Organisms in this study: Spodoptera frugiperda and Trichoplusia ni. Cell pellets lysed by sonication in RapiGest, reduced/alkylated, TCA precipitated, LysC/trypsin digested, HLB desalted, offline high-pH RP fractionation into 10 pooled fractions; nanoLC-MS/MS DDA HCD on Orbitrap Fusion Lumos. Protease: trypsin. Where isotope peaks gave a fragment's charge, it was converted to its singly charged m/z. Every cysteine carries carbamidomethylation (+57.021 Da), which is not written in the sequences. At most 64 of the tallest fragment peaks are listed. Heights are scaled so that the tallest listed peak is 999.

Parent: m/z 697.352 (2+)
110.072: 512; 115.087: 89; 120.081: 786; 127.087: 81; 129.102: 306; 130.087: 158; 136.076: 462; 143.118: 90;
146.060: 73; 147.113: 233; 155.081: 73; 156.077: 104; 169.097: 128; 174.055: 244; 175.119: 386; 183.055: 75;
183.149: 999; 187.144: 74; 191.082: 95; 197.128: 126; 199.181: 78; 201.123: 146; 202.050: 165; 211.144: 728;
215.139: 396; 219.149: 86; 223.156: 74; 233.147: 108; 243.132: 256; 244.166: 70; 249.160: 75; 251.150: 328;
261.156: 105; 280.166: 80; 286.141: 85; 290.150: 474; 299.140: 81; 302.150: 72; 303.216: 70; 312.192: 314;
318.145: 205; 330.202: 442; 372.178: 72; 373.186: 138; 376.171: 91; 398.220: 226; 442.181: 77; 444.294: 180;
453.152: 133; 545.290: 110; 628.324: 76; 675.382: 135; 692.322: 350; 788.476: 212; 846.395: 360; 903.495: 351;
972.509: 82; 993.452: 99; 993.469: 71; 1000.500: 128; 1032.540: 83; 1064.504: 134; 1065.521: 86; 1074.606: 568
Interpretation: LHFFM(+15.99)PGFAPLT
Confidence in the match: 99%
Modified residues: oxidation on M5; Calculated monoisotopic mass: 1392.6900 Da; Backbone bonds with an ion: 8 of 11; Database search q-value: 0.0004; Observed mass: 1392.689 Da; Specificity: one end was not made by the enzyme; Stretches of unproven order: L1-H2, P6-G7, L11-T12
Peak annotations: 110.07 immonium H, 120.08 immonium F, 215.14 y2-H2O, 223.16 a2, 233.15 y2, 251.15 b2, 302.15 internal-PGF, 312.19 y3-H2O, 330.20 y3, 373.19 internal-PGFA, 398.22 b3, 442.18 internal-FFM(+15.99), 545.29 b4, 628.32 b5-CH4SO, 692.32 b5, 846.40 b7, 993.47 b8, 1000.50 b9-CH4SO, 1064.50 b9